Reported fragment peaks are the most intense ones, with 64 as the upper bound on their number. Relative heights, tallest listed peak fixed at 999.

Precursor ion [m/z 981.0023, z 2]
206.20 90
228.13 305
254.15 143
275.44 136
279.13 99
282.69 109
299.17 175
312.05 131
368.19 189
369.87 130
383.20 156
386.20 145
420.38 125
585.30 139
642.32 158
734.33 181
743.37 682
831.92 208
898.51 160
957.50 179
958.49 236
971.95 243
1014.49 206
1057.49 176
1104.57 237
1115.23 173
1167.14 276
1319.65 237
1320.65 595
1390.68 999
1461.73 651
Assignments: b2 (228.13), b3 (299.17), b4-H2O (368.19), b4 (386.20), y5 (585.30), y6 (642.32), y7 (743.37), y9 (957.50), y9 13C (958.49), b11 (1104.57), y12 (1319.65), y12 13C (1320.65), y13 (1390.68), y14 (1461.73)
Match: VQASLAANTFTITGHAETK as its M+1 isotope (confidence 90%)
Mods: none | Molecular formula: C85H138N24O29 | Theoretical neutral mass: 1959.0062 Da | Explained intensity: 64% | Bond coverage: 11 of 18 | From protein: Transcription factor BTF3 (BTF3, P20290) | Precursor neutral mass: 1959.990 Da (M+1 peak) | Order not shown by the fragments: V1-Q2, N8-F10, H15-K19

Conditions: The specimen is from Homo sapiens. Sample conditions: material: cell lysate tryptic digest; method: 1D RP UHPLC-MS/MS, 600 min gradient. Protein cleavage by trypsin. Fragmentation by HCD.